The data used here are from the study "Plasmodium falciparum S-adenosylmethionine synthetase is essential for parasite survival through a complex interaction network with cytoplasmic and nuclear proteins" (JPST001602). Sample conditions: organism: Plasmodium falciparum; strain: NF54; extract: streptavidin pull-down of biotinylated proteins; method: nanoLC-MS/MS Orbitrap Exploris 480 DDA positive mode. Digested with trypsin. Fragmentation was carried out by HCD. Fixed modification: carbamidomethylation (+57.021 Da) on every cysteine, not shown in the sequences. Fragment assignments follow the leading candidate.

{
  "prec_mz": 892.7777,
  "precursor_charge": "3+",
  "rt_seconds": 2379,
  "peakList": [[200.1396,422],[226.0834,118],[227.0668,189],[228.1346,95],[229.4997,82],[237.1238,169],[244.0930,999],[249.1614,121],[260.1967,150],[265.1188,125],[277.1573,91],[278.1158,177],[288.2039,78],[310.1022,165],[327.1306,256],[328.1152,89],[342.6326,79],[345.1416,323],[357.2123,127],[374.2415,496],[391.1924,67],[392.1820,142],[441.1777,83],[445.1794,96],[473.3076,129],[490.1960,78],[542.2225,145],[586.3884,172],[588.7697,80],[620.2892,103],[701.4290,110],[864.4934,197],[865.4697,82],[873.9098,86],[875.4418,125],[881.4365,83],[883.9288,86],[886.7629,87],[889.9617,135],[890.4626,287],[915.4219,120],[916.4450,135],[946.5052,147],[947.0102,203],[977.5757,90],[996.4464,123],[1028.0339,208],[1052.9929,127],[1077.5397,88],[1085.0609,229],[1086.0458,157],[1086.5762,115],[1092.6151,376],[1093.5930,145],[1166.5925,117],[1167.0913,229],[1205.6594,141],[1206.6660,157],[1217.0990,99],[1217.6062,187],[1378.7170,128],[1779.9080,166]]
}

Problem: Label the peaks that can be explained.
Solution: internal-IN-CO 200.1396 | b2-H2O 226.0834 | b2-NH3 227.0668 | internal-IN 228.1346 | internal-TY-CO 237.1238 | b2 244.0930 | internal-YI-CO 249.1614 | y2 260.1967 | internal-TY 265.1188 | internal-YI 277.1573 | internal-YN 278.1158 | b3-H2O 327.1306 | b3-NH3 328.1152 | b3 345.1416 | y3-NH3 357.2123 | y3 374.2415 | internal-DLY 392.1820 | internal-YNY 441.1777 | y4 473.3076 | b4-H2O 490.1960 | internal-TYNY 542.2225 | y5 586.3884 | y6 701.4290 | y7 864.4934 | y15-NH3²⁺ 881.4365 | precursor-H2O³⁺ 886.7629 | y15²⁺ 889.9617 | y15²⁺ M+1 890.4626 | y16²⁺ 946.5052 | y16²⁺ M+1 947.0102 | y8 977.5757 | y17²⁺ 1028.0339 | y18²⁺ 1085.0609 | y9 1092.6151 | y19²⁺ 1166.5925 | y19²⁺ M+1 1167.0913 | y10 1205.6594 | y10 M+1 1206.6660 | y20²⁺ 1217.0990 | y20²⁺ M+1 1217.6062

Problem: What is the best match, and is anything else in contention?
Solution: DQTYNYINDSEKIDLYDLVNIK
Reliability: confident

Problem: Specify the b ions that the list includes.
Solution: b2 and b3.

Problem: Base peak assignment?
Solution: The ion at m/z 244.0930 is b2, corresponding to the first 2 residues (DQ), charge 1+.